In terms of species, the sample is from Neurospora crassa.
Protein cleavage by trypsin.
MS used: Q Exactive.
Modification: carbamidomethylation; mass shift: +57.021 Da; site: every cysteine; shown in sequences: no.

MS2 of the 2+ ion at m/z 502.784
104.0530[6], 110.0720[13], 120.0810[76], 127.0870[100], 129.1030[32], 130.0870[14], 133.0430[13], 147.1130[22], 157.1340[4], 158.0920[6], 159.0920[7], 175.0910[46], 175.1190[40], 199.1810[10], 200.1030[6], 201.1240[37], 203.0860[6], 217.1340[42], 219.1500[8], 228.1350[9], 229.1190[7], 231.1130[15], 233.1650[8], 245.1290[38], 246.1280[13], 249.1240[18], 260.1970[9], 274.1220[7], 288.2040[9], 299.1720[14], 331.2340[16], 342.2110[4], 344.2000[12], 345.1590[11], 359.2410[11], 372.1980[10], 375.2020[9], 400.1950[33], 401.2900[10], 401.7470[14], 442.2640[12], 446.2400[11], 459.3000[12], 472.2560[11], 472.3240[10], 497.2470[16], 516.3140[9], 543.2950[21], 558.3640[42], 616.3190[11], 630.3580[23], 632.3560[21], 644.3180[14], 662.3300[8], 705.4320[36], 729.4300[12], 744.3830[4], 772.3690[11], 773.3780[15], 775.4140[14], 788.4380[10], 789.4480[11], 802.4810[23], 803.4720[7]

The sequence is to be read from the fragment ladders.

The neutral mass is 1003.553 Da for the 2+ precursor at m/z 502.784.

y ladder as read from the C-terminus, with water plus a proton (19.018) as the base:
y1 147.1130: +128.0952 = K
y2 260.1970: +113.0840 = L/I
y3 331.2340: +71.0370 = A
y4 459.3000: +128.0660 = Q
y5 558.3640: +99.0640 = V
y6 705.4320: +147.0680 = F
y7 802.4810: +97.0490 = P
Mass difference, last y ion to MH+: 202.08 = a gap consistent with A + M, or T + T

Together the steps give [202.08 Da]PFVQALK, with each open stretch written as its mass. Each L may be isoleucine.

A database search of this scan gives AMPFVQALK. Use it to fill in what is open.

The gap of 202.08 is AM, calculated 202.078.
Whole peptide: calculated 1003.552 Da, measured 1003.553.

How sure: 99%
Peak assignments: 104.0530 -> M immonium; 120.0810 -> F immonium; 129.1030 -> y1-H2O; 130.0870 -> y1-NH3; 147.1130 -> y1; 175.0910 -> a2; 203.0860 -> b2; 260.1970 -> y2; 299.1720 -> internal-VQA; 331.2340 -> y3; 344.2000 -> internal-PFV; 375.2020 -> internal-FVQ; 401.7470 -> y7++; 442.2640 -> y4-NH3; 446.2400 -> internal-FVQA; 459.3000 -> y4; 472.2560 -> internal-PFVQ; 543.2950 -> internal-PFVQA; 558.3640 -> y5; 705.4320 -> y6; 802.4810 -> y7